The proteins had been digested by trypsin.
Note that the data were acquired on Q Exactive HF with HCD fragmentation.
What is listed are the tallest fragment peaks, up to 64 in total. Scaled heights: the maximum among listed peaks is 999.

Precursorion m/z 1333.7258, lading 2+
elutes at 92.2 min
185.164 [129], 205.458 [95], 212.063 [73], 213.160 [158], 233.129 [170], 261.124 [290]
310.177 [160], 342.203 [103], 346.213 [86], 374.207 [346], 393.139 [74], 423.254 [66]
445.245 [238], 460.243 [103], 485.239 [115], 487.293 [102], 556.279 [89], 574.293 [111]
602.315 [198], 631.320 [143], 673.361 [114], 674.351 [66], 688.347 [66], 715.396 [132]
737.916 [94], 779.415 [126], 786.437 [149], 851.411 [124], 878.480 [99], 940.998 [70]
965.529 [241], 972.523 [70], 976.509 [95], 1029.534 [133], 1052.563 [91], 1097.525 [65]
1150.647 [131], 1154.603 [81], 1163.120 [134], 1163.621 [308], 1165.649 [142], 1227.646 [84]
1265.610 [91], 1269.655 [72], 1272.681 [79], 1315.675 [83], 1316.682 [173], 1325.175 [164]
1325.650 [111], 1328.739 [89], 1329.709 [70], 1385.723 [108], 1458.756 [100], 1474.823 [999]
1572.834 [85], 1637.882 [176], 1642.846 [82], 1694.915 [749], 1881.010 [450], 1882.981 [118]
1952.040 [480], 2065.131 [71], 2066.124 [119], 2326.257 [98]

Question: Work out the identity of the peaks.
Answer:
m/z 310.177: y2
m/z 423.254: y3
m/z 779.415: y6
m/z 965.529: y8
m/z 1150.647: y9
m/z 1474.823: y12
m/z 737.916: y12 2+
m/z 1637.882: y13
m/z 1694.915: y14
m/z 1881.010: y15
m/z 940.998: y15 2+
m/z 1952.040: y16
m/z 976.509: y16 2+
m/z 2065.131: y17
m/z 1163.120: y19 2+
m/z 1227.646: y20 2+
m/z 213.160: b2
m/z 342.203: b3
m/z 602.315: b5
m/z 715.396: b6
m/z 786.437: b7
m/z 972.523: b8
m/z 1029.534: b9
m/z 1154.603: y19-NH3 2+
m/z 185.164: a2
m/z 233.129: int. PY-CO
m/z 261.124: int. PY
m/z 374.207: int. PYI
m/z 445.245: int. PYIA
m/z 631.320: int. PYIAW
m/z 688.347: int. PYIAWG
m/z 1163.621: y19 2+ iso1
m/z 2066.124: y17 iso1

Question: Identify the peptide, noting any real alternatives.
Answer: IVEPYIAWGYPNLK[+57.0215]SVNELIYK
Posterior probability: 0.90